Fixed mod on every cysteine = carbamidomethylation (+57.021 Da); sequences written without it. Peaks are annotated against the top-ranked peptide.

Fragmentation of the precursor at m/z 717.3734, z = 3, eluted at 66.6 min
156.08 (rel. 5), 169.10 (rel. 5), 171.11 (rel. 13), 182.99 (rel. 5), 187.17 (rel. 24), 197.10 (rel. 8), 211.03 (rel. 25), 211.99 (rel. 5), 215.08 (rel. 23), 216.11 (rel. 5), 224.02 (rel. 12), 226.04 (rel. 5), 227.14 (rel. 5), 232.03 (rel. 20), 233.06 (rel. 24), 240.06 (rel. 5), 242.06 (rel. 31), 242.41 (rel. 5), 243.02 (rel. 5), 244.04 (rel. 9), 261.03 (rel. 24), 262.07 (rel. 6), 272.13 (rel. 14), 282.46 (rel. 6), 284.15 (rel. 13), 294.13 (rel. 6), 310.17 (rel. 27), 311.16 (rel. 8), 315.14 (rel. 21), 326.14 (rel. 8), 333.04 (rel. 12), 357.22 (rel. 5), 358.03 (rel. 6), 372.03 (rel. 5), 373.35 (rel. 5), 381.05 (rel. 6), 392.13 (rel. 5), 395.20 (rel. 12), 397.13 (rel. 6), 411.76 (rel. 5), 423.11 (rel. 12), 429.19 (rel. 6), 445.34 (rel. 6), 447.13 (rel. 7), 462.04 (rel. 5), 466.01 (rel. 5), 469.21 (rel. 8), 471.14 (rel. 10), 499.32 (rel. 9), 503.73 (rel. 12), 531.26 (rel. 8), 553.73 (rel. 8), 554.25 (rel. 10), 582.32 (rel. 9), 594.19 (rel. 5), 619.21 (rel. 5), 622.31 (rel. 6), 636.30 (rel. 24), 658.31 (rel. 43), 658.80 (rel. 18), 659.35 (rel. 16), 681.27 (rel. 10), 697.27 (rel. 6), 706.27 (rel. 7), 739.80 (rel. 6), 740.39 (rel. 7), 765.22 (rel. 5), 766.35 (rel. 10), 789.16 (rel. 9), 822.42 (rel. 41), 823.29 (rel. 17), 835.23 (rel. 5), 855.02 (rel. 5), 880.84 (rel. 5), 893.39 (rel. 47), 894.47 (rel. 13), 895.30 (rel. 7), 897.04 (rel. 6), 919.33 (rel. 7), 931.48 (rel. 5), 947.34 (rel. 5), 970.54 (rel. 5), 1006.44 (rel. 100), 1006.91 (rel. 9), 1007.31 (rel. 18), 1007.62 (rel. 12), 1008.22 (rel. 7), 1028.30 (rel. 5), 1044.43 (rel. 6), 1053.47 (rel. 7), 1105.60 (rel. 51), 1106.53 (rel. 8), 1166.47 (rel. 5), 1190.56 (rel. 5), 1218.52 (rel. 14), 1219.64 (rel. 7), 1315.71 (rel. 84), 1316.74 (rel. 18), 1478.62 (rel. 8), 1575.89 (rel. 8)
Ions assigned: {"232.03": "b2+", "272.13": "y2+", "315.14": "b3-H2O+", "333.04": "b3+", "411.76": "y7++", "499.32": "y4+", "503.73": "y9++", "636.30": "y5+", "658.31": "y12++", "739.80": "y13++", "765.22": "y6+", "822.42": "y7+", "823.29": "y7+ isotope", "835.23": "b7+", "893.39": "y8+", "894.47": "y8+ isotope", "1006.44": "y9+", "1105.60": "y10+", "1106.53": "y10+ isotope", "1218.52": "y11+", "1219.64": "y11+ isotope", "1315.71": "y12+", "1316.74": "y12+ isotope", "1478.62": "y13+", "1575.89": "y14+"}
First choice: ACTLEPYPLVIAGEHNIPR
Assignment confidence: 99%
Next best: none in contention
Formula: C96H152N26O28S | Intensity explained: 47% | Cleavages seen: 14 of 18

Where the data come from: Peptides were generated by digestion with trypsin. Fragmentation: HCD. MS2 resolution: low (0.5 m/z tolerance).